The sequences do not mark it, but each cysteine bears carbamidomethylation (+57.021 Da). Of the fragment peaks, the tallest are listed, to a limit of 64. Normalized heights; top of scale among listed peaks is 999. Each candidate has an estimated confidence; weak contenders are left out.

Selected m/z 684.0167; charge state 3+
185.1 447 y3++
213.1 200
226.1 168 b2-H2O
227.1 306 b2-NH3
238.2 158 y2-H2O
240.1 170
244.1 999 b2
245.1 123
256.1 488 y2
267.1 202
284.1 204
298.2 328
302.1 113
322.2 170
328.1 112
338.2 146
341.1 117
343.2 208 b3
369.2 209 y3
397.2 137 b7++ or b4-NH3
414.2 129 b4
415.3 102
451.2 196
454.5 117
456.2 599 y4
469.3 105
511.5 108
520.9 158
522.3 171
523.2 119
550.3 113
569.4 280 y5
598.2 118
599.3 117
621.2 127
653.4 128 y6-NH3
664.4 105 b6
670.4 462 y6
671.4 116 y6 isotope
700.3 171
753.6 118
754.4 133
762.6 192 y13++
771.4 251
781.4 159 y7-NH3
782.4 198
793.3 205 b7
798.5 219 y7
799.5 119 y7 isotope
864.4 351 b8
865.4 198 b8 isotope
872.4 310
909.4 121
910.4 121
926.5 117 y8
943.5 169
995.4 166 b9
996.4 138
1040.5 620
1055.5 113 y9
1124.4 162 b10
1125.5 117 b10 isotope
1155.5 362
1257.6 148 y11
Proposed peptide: DQVAIHEAMEQQTISITK(+8) 99%
Modifications: a heavy SILAC label on K18
Molecular formula: C80[13C]6H144N22[15N]2O31S
Precursor mass error: -0.5 ppm
Organism: Homo sapiens
Observed mass: 2049.028 Da
Residues whose order the peaks leave open: D1-Q2, T17-K18

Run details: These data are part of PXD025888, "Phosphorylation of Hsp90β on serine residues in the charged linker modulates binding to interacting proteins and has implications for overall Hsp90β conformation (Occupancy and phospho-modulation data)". The sample derives from Homo sapiens. Source instrument: Orbitrap Fusion. MS2 resolution: low (0.5 m/z tolerance).